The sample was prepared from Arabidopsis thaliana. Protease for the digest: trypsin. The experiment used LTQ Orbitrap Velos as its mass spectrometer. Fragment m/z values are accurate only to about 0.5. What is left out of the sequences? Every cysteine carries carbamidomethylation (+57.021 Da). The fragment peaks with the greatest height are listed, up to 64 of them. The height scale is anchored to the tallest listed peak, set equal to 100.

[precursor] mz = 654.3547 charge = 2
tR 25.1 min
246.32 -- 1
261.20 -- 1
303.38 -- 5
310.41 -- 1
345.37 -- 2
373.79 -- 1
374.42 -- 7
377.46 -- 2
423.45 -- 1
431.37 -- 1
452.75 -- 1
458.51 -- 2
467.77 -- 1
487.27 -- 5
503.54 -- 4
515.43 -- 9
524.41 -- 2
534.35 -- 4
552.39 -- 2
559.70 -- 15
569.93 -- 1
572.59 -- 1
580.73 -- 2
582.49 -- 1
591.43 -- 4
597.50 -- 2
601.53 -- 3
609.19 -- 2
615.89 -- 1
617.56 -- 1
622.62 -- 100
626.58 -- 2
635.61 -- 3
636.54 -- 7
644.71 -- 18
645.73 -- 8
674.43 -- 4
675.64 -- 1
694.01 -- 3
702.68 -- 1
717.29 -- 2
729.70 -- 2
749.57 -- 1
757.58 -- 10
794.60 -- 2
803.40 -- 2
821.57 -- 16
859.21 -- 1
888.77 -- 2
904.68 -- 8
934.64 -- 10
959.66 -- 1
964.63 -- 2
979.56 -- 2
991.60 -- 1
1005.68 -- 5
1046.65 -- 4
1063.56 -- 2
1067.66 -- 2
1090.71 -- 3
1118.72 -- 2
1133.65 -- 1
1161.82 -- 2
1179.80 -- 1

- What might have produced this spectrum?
  [Acetyl]-M[Oxidation]LAIFDKNVAK
Reliability: 0.99

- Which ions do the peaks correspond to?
  - 303.38: b2
- 374.42: b3
- 487.27: b4
- 503.54: y9++
- 559.70: y10++ or y5
- 674.43: y6
- 821.57: y7
- 934.64: y8
- 1005.68: y9
- 1090.71: b9
- 1118.72: y10
- 1161.82: b10

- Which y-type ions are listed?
  y6, y7, y8, y9 and y10.

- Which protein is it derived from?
  Aluminum induced protein with YGL and LRDR motifs (At3g22850, Q9LIL3), residues 1 to 11.

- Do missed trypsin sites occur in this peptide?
  1, namely after K7.

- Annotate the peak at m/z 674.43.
  The m/z 674.43 peak is y6, meaning the last 6 residues (DKNVAK), charge 1+.